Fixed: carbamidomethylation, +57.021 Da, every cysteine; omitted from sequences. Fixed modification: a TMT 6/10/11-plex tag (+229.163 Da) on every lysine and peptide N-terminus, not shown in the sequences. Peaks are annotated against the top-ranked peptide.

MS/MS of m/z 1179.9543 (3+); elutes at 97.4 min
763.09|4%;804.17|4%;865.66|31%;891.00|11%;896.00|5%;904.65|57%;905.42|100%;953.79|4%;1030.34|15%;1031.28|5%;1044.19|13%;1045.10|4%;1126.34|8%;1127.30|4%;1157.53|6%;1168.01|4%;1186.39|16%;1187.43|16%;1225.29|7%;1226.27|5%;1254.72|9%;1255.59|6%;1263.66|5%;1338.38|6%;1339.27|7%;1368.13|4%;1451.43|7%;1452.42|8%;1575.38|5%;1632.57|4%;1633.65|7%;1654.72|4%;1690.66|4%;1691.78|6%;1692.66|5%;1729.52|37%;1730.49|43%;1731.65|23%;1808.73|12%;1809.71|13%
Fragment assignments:
804.17,y7
1030.34,y9
1186.39,y11
1632.57,y15
1729.52,y16
865.66,y16++
1452.42,y24++
763.09,b5
1126.34,b8
1225.29,b9
1338.38,b10
1451.43,b11
1808.73,b12
905.42,b12++
1254.72,b19++
1633.65,b26++
891.00,y22-NH3+++ or y22-H2O+++
1044.19,y17++ or y27-H2O+++
1031.28,y9 isotope
1127.30,b8 isotope
1226.27,b9 isotope
1730.49,y16 isotope
1809.71,b12 isotope
Possible peptides:
  CTSGQSFEVILKPPSFDGVPEFNASLPR (confidence 0.90)
Mods: only the fixed ones | Formula: C154[13C]8H251N37[15N]2O47S | Monoisotopic mass: 3536.8379 Da | Error: +0.9 ppm | Backbone bonds with an ion: 12 of 27 | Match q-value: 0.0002 | Protein: Stathmin-4 (Stmn4, P63042) | Precursor neutral mass: 3536.841 Da | Order taken from the database: C1-G4, S6-E8, P14-D17, G18-V19, P20-E21, F22-L26, P27-R28

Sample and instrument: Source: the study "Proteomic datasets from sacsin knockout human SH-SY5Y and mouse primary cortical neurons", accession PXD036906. Sample origin: Mus musculus. Protease for the digest: trypsin. Fragmentation: CID. Low-resolution MS/MS; allow 0.5 m/z on fragment masses.